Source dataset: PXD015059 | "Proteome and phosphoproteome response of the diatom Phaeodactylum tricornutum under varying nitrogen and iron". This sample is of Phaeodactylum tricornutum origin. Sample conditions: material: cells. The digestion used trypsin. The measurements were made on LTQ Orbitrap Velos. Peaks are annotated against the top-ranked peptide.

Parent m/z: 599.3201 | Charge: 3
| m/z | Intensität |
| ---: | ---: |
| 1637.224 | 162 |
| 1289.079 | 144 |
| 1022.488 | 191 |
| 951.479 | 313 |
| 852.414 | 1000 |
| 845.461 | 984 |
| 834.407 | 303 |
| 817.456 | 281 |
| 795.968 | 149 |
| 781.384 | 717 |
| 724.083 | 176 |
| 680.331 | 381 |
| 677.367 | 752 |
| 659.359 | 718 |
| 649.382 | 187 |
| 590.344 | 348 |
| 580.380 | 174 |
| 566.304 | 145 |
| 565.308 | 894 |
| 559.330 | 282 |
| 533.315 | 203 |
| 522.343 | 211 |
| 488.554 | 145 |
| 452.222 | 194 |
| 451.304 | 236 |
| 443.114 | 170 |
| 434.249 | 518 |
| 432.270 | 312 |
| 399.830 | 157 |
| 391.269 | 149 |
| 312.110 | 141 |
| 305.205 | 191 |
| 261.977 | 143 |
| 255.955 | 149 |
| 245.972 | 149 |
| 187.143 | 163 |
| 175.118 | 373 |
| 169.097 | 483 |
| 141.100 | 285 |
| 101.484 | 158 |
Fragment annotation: 175.118 y1 +R, 452.222 y3 +NY, 565.308 y4 +I, 680.331 y5 +D, 781.384 y6 +T, 852.414 y7 +A, 951.479 y8 +V, 434.249 b1 +[iTRAQ8plex]-E, 533.315 b2 +V, 590.344 b3 +G, 677.367 b4 +S, 845.461 b6 +PA, 834.407 y7-H2O, 659.359 b4-H2O, 649.382 a4, 141.100 PA-CO internal, 169.097 PA internal
Hits: {"[iTRAQ8plex]-EVGSPAVATDINYR": "firm, 99%"}
Modifications: an iTRAQ 8-plex tag on the N-terminus; Elemental formula: C71[13C]7H126N21[15N]O26; Monoisotopic mass: 1794.9419 Da; Precursor error: -1.9 ppm; Share of listed intensity explained: 67%; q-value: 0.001; Precursor neutral mass: 1794.938 Da; Order not shown by the fragments: P5-A6, N12-Y13